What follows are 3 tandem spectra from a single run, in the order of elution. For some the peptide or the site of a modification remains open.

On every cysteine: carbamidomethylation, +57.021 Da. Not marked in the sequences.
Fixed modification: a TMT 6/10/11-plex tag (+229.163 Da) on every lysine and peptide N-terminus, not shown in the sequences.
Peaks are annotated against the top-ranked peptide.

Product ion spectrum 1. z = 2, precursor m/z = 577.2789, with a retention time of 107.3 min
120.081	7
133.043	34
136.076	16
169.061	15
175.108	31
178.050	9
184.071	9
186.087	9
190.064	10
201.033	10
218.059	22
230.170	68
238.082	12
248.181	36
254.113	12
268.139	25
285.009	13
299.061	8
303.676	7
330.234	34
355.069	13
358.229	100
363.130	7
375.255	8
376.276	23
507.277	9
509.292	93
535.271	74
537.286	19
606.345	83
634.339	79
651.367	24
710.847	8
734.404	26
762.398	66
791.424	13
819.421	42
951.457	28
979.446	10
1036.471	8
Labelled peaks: none
Putative peptide: no peptide assigned
Observed mass: 1152.543 Da

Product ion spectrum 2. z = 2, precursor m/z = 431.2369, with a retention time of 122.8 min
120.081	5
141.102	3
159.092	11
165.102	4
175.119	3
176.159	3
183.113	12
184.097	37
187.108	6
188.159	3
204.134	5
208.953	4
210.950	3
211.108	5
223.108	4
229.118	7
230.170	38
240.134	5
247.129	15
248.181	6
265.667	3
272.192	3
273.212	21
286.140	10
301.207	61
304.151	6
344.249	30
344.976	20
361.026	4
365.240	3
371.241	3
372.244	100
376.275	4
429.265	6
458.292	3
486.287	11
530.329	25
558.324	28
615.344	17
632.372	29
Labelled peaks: none
Putative peptide: none found
Observed mass: 860.459 Da

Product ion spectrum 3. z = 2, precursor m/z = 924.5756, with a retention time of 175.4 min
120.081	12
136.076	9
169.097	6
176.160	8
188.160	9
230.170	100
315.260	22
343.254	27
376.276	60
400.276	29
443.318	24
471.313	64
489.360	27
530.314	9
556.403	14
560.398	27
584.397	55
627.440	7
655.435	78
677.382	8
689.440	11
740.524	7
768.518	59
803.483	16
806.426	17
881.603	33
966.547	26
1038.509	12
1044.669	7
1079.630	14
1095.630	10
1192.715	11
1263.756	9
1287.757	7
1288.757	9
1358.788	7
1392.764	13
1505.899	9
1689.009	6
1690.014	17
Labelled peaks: none
Putative peptide: no reliable match
Observed mass: 1847.137 Da

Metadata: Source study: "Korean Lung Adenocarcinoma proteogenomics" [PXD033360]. The sample was sourced from Homo sapiens. Conditions of this sample: material: lung tissue; clinical group: never-smoker lung adenocarcinoma without EGFR or ALK alteration; extract: tryptic peptides, high-pH reversed-phase fraction, global proteome; fraction: 6. Proteins were digested with trypsin. Data were collected with HCD fragmentation on Q Exactive.